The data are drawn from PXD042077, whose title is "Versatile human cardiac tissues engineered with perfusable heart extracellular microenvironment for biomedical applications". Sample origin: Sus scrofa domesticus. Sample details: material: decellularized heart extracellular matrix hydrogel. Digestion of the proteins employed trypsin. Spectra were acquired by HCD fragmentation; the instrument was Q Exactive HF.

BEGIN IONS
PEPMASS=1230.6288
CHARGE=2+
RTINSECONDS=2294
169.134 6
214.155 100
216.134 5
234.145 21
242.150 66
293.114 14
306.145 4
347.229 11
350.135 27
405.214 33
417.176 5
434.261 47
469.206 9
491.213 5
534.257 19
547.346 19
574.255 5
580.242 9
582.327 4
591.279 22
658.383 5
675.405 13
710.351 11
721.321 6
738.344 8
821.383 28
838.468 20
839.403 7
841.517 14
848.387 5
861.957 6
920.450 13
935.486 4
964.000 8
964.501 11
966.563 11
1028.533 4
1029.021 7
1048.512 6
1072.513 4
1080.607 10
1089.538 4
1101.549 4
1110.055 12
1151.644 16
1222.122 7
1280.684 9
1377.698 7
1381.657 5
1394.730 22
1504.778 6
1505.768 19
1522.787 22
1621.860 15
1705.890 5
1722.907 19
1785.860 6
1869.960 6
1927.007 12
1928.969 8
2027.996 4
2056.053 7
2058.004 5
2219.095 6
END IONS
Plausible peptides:
1) [+57.0215]-AIYEGFTVQNEANKYQISLSK - 70%
Neutral mass: 2459.243 Da
Peak labels:
m/z 234.15: y2
m/z 347.23: y3
m/z 434.26: y4
m/z 547.35: y5
m/z 675.41: y6
m/z 838.47: y7
m/z 966.56: y8
m/z 1080.61: y9
m/z 1151.64: y10
m/z 1280.68: y11
m/z 1394.73: y12
m/z 1522.79: y13
m/z 1621.86: y14
m/z 1722.91: y15
m/z 861.96: y15++
m/z 1869.96: y16
m/z 935.49: y16++
m/z 1927.01: y17
m/z 964.00: y17++
m/z 2056.05: y18
m/z 2219.10: y19
m/z 1110.06: y19++
m/z 242.15: b2
m/z 405.21: b3
m/z 534.26: b4
m/z 591.28: b5
m/z 738.34: b6
m/z 1785.86: b15
m/z 216.13: y2-H2O
m/z 658.38: y6-NH3
m/z 1377.70: y12-NH3
m/z 1504.78: y13-H2O
m/z 1505.77: y13-NH3
m/z 1705.89: y15-NH3
m/z 1101.55: y19-NH3++
m/z 821.38: b7-H2O
m/z 920.45: b8-H2O
m/z 1048.51: b9-H2O
m/z 214.16: a2
m/z 710.35: a6
m/z 1222.12: precursor-NH3++
m/z 293.11: int. YE
m/z 306.15: int. GFT
m/z 350.14: int. YEG
m/z 964.50: y17++ 13C